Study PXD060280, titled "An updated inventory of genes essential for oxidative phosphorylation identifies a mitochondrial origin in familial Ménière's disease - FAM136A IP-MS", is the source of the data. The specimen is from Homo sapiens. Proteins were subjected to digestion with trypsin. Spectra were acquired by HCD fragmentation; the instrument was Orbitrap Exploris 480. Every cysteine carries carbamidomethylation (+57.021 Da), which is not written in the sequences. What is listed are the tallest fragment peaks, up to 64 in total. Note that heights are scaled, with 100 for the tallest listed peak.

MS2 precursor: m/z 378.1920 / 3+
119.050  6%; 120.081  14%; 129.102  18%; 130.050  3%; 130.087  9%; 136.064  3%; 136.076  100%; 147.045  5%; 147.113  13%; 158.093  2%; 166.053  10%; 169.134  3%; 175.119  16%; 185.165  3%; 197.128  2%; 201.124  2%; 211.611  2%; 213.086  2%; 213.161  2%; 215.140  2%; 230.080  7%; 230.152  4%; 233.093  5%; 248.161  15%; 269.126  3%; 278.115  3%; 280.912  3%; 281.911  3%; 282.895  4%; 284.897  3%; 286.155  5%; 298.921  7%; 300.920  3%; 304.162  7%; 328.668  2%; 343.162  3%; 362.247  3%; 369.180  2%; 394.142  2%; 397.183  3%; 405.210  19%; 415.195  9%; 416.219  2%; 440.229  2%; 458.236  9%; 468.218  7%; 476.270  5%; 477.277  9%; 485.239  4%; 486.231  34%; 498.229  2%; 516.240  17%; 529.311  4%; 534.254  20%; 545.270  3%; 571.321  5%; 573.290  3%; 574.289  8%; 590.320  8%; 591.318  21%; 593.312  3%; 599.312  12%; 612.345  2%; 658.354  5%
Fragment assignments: 175.119: y1 +R | 304.162: y2 +E | 405.210: y3 +T | 534.254: y4 +E | 415.195: b3 +ERE | 486.231: b4 +A | 599.312: b5 +L | 158.093: y1-NH3 | 516.240: y4-H2O | 269.126: b2-NH3 | 397.183: b3-H2O | 468.218: b4-H2O | 458.236: a4 | 571.321: a5
Candidate: EREALETER
Estimated confidence: 0.99
Theoretical neutral mass: 1131.5520 Da | Protein's organism: Homo sapiens | Measured neutral mass: 1131.554 Da | Residues the ladder does not order: E1-E3